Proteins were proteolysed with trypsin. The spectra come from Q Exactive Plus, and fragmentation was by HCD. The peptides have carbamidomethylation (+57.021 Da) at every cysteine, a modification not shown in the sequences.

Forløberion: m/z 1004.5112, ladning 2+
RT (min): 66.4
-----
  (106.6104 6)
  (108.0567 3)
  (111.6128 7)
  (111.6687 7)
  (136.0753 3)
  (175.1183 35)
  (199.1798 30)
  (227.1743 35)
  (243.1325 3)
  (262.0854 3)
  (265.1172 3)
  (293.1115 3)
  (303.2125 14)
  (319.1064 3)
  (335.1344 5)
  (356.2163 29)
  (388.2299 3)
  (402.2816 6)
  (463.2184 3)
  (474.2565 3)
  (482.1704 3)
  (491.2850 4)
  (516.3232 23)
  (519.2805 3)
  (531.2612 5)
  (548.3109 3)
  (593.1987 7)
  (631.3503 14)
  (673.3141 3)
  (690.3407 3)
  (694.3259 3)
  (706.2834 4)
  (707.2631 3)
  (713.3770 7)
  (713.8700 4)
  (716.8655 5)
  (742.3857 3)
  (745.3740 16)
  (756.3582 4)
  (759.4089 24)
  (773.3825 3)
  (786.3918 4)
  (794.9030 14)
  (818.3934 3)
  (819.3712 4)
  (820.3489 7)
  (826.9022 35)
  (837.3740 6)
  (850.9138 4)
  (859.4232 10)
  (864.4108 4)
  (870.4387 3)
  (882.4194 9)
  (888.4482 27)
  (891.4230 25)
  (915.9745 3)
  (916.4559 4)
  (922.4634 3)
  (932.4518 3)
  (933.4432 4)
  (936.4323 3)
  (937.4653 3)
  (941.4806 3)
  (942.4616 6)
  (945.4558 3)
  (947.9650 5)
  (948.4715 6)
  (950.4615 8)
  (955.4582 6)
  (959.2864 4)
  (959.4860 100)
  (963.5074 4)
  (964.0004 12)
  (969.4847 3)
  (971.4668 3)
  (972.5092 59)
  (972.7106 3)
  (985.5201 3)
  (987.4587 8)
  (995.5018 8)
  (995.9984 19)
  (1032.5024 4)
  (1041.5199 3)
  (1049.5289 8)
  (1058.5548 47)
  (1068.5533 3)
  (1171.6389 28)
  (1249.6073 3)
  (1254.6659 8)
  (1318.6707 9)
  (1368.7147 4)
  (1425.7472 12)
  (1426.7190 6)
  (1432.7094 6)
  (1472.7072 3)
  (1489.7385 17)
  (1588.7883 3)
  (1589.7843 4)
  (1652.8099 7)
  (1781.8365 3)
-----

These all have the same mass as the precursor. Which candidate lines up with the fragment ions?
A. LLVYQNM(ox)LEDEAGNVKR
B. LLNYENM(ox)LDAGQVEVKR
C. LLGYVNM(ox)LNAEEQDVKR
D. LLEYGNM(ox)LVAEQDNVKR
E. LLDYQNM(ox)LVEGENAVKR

Option D, LLEYGNM(ox)LVAEQDNVKR. For the b and y ions, the match counts are 9 for A, 7 for B, 7 for C, 28 for D and 7 for E.

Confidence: 99%
Matched peaks:
| m/z | ion |
|---|---|
| 959.4860 | y8 |
| 972.5092 | precursor-CH4SO++ |
| 1058.5548 | y9 |
| 227.1743 | b2 |
| 826.9022 | y14++ |
| 175.1183 | y1 |
| 199.1798 | a2 |
| 356.2163 | b3 |
| 1171.6389 | y10 |
| 888.4482 | y7 |
| 891.4230 | y15++ |
| 759.4089 | y6 |
| 516.3232 | y4 |
| 995.9984 | precursor-NH3++ |
| 1489.7385 | y13 |
| 745.3740 | y13++ |
| 303.2125 | y2 |
| 794.9030 | y14-CH4SO++ |
| 631.3503 | y5 |
| 1425.7472 | y13-CH4SO |
| 859.4232 | y15-CH4SO++ |
| 1318.6707 | y11 |
| 882.4194 | y15-H2O++ |
| 1254.6659 | y11-CH4SO |
| 995.5018 | precursor-H2O++ |
| 1049.5289 | b9 |
| 950.4615 | b8 |
| 820.3489 | b7-NH3 |
| 713.3770 | y13-CH4SO++ |
| 1652.8099 | y14 |
| 1432.7094 | y12 |
| 948.4715 | y16++ M+1 |
| 837.3740 | b7 |
| 402.2816 | y3 |
| 942.4616 | y8-NH3 |
| 716.8655 | y12++ |
| 947.9650 | y16++ |
| 335.1344 | internal YGN |
| 491.2850 | a4 |
| 1368.7147 | y12-CH4SO |
| 1032.5024 | b9-NH3 |
| 933.4432 | b8-NH3 |
| 819.3712 | b7-H2O |
| 319.1064 | internal GNM(ox) |
| 265.1172 | internal EY-CO |
| 673.3141 | b6-NH3 |
| 690.3407 | b6 |
| 1041.5199 | y9-NH3 |
| 870.4387 | y7-H2O |
| 482.1704 | internal YGNM(ox) |
| 262.0854 | internal NM(ox) |
| 941.4806 | y8-H2O |
| 818.3934 | y14-NH3++ |
| 773.3825 | b7-CH4SO |
| 243.1325 | internal LE |
| 519.2805 | b4 |
| 463.2184 | internal LEYG |
| 1781.8365 | y15 |
| 932.4518 | b8-H2O |
| 293.1115 | internal EY |
| 1472.7072 | y13-NH3 |
| 742.3857 | y6-NH3 |
| 136.0753 | imm Y |
| 922.4634 | a8 |
| 1249.6073 | b11 |